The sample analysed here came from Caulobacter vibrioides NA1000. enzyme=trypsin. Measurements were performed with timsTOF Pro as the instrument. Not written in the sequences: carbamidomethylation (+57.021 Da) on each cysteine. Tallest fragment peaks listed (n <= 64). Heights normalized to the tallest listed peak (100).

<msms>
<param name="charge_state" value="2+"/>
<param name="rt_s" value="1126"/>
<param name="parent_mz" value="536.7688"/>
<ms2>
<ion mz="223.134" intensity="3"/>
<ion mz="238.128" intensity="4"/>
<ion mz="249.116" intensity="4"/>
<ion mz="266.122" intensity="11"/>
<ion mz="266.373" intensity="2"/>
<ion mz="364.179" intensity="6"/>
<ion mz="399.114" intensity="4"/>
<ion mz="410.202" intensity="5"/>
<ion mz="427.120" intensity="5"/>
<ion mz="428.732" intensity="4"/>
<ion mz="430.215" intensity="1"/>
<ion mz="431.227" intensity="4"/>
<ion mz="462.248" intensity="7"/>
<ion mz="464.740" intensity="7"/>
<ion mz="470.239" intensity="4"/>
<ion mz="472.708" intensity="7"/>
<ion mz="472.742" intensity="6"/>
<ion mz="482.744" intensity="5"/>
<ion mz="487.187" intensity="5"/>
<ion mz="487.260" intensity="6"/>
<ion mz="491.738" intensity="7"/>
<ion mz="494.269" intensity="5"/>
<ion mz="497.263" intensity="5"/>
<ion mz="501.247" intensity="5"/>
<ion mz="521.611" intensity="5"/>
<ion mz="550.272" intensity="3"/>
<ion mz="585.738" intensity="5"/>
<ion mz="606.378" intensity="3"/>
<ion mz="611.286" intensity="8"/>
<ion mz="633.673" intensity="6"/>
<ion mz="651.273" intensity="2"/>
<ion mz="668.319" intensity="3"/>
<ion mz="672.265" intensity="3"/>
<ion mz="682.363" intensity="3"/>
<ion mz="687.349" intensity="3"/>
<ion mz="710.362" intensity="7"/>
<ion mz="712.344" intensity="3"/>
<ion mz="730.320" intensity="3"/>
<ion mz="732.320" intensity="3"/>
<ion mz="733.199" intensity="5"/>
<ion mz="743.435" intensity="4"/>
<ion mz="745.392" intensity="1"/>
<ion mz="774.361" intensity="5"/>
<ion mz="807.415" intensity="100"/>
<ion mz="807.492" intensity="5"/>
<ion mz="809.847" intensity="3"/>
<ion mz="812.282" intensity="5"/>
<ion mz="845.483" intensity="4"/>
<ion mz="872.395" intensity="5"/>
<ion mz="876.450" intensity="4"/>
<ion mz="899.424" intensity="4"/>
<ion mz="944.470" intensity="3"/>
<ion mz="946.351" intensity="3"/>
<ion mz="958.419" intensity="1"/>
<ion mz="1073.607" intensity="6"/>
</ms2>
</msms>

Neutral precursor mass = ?
Neutral mass = 2 × (m/z − 1.00728) = 1071.523 Da.

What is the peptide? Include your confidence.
{"AGHPVSYWR": "very strong"}

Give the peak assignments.
238.128 is a3, 266.122 is b3, 462.248 is b5, 472.742 is y7++, 501.247 is y8++, 611.286 is y4, 710.362 is y5, 712.344 is b7, 807.415 is y6, 944.470 is y7

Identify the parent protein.
DNA polymerase III, chi subunit (CCNA_01764, A0A0H3C8Z4), residues 134 to 142.

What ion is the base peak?
The ion at m/z 807.415 is y6, corresponding to the last 6 residues (PVSYWR), charge 1+.

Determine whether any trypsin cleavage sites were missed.
Zero.